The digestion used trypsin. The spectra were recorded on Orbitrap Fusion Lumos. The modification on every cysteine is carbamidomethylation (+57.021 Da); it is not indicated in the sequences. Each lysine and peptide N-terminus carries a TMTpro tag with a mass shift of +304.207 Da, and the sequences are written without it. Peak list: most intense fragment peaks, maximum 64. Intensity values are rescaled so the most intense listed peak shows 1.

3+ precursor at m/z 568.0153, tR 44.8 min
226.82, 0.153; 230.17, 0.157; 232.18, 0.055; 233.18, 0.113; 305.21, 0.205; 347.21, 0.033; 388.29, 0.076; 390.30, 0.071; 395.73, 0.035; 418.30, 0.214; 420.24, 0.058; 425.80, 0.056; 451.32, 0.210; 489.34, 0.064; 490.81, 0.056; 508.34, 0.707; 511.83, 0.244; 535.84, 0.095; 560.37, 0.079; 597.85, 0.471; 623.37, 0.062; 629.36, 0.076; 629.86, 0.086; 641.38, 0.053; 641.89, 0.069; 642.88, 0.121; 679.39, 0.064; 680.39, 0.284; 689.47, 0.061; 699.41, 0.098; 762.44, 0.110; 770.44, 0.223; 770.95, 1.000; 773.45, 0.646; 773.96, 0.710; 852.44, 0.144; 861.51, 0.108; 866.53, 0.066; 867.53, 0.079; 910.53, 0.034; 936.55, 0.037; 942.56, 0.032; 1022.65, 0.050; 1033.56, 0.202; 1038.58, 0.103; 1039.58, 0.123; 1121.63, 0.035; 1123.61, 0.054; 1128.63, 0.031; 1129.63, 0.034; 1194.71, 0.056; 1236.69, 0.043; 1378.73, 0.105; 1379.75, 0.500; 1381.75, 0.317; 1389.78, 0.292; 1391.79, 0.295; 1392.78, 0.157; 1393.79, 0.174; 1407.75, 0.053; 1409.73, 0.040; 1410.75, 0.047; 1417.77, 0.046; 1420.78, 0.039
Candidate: LKGDGN[Deamidated]GK [0.99]
PTMs: deamidation on N6
Chemical formula: C56[13C]21H131N13[15N]6O22
Monoisotopic mass: 1701.0243 Da
Share of listed intensity explained: 29%
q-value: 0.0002
Fragment assignments: 451.32 is y1, 508.34 is y2, 623.37 is y3, 680.39 is y4, 852.44 is y6, 642.88 is y7(2+), 418.30 is b1, 425.80 is b2(2+), 1022.65 is b4, 511.83 is b4(2+), 1194.71 is b6, 597.85 is b6(2+), 390.30 is a1, 305.21 is intact tag